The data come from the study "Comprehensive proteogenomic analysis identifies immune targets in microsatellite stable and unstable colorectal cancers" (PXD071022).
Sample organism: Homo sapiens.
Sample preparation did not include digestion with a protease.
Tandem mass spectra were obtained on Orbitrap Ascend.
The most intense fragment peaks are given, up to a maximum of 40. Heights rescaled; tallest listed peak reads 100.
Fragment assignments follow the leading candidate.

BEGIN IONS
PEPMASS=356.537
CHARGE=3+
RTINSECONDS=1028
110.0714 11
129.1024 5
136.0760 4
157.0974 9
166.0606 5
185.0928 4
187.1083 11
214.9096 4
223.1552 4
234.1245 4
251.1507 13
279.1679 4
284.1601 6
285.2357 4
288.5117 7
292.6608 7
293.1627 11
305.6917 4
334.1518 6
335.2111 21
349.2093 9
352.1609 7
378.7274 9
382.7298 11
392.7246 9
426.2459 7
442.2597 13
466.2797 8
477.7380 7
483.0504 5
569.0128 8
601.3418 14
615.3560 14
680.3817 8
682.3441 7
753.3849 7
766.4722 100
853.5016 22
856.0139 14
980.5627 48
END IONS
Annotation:
157.0974: a2
185.0928: b2
187.1083: y2
284.1601: y3
349.2093: b6²⁺
392.7246: b7²⁺
442.2597: y8²⁺
680.3817: b6-NH3
980.5627: y9
Match: SPIRSRSPPA
How sure: very strong
Elemental formula: C45H78N16O14
Share of listed intensity explained: 25%
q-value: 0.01
Species: Homo sapiens
Measured neutral mass: 1066.589 Da
Stretches of unproven order: I3-R6, P9-A10